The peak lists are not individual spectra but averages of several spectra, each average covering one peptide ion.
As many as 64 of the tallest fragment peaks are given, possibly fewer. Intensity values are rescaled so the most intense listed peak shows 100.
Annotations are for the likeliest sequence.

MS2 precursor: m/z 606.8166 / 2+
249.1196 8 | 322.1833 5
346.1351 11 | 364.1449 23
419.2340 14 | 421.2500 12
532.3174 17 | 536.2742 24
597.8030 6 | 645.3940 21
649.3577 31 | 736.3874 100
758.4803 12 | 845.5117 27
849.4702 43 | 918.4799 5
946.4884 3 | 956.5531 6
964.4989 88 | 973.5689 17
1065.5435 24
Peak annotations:
ion	m/z
y2	322.1833
y3	421.2500
y4	536.2742
y5	649.3577
y6	736.3874
y7	849.4702
y8	964.4989
y9	1065.5435
b2	249.1196
b3	364.1449
y8-H2O	946.4884
b3-H2O	346.1351
prec-H2O++	597.8030
Ranked matches:
1. FTDLSIDVFR, 99%
PTMs: none; Molecular formula: C56H85N13O17; Bond coverage: 8 of 9

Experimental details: The sample originates from Zea mays. Peptides were fragmented with CID.